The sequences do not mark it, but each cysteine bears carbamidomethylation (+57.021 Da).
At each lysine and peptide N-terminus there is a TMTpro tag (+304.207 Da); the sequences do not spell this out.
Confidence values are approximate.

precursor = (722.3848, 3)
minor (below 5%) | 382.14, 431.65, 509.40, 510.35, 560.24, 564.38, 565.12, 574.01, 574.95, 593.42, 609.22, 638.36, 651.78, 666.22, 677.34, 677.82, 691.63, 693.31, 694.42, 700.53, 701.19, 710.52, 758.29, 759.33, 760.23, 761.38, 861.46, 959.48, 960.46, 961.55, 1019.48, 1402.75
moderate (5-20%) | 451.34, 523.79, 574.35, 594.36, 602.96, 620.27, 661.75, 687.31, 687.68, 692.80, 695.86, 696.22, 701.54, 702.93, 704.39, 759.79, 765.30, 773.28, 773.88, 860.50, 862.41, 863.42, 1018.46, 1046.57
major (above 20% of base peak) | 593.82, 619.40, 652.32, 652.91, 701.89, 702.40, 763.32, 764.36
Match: LDLDVWTGVVPSWM[Oxidation]AR
Reliability: firm
Alternative assignments: nothing close
Mass error: +0.7 ppm
Backbone bonds with an ion: 9 of 15
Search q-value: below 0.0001
From protein: Uncharacterized protein (KY5_6406c, A0A291QIV9)
Location: 155-170
Stretches of unproven order: L1-D4, S12-M14, A15-R16
Ions assigned: 763.32 is y6, 701.89 is b10++, 652.32 is b9++, 764.36 is y6 isotope, 593.82 is b8-H2O++, 862.41 is y7, 602.96 is b8++, 860.50 is b5, 574.35 is b7++, 1018.46 is y9, 1046.57 is b6, 863.42 is y7 isotope, 960.46 is b14++, 1019.48 is y9 isotope, 666.22 is y5, 761.38 is b4, 560.24 is y10++, 861.46 is b5 isotope, 1402.75 is b10

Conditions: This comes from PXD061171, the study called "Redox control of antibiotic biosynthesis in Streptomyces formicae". Species sampled: Streptomyces formicae. Experimental condition: material: whole-cell biomass; medium: SFM agar; time: 5 days growth. Protein digestion was performed with trypsin. The fragmentation method was CID, and the measurements were made on Orbitrap Eclipse. Fragment tolerance: 0.5 m/z.